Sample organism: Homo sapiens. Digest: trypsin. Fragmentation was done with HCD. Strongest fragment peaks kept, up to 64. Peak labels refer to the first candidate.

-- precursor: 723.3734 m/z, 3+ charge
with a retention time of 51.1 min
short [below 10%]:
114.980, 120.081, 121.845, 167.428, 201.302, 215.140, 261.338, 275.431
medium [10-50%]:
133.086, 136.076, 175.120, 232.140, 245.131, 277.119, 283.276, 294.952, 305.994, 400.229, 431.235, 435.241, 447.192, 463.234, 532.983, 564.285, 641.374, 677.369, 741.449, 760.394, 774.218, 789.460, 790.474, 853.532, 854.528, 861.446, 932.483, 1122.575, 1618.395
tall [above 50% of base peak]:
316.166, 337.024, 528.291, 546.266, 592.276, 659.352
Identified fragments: 175.120 = y1, 232.140 = y2, 431.235 = y4, 546.266 = y5, 659.352 = y6, 760.394 = y7, 861.446 = y8, 932.483 = y9, 789.460 = b7, 1122.575 = b10, 447.192 = b4-NH3
Best hit: HPQTIVLMSDLATTLDAQGR with an M+1 precursor, weak; or HPQ(deam)TIVLMSDLATTLDAQGR, very weak
Either deamidation, or the instrument picked a heavier isotope.
Protein match: Tetratricopeptide repeat protein 19, mitochondrial (TTC19, Q6DKK2)
Location: 275-294
Protein's organism: Homo sapiens
Observed mass: 2167.098 Da (M+1 peak)